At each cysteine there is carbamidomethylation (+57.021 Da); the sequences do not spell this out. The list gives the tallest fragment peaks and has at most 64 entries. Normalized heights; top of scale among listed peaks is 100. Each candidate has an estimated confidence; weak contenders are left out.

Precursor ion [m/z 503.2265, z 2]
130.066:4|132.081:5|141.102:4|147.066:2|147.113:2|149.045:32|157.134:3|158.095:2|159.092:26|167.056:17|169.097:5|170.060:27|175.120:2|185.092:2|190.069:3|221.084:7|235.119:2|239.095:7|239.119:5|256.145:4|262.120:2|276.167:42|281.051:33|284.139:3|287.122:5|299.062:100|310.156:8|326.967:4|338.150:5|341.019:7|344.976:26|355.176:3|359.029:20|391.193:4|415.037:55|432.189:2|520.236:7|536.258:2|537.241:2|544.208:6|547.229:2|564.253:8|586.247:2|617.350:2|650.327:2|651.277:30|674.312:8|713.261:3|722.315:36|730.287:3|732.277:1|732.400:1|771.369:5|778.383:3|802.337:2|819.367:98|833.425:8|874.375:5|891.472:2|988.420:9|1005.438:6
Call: WPAMEDTR
Probability: 99%
Competing matches: none
Precursor mass error: -0.1 ppm
Intensity explained: 36%
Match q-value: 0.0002
Observed mass: 1004.438 Da
Peak assignments:
158.095  y1-NH3
159.092  imm W
175.120  y1
256.145  a2
276.167  y2
284.139  b2
355.176  b3
391.193  y3
520.236  y4
544.208  internal-PAMED
651.277  y5
722.315  y6
730.287  b6
802.337  y7-NH3
819.367  y7

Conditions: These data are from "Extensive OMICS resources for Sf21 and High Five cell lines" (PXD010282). The study's record names Spodoptera frugiperda and Trichoplusia ni. Recorded for this sample: strain: High Five; material: cells; extract: tryptic peptides, high pH reversed-phase prefractionated; method: MaxQuant Andromeda peak list, HCD FTMS. Digestion protease: trypsin. Multiply charged fragments may be listed at their singly charged m/z, since the data were charge-deconvoluted.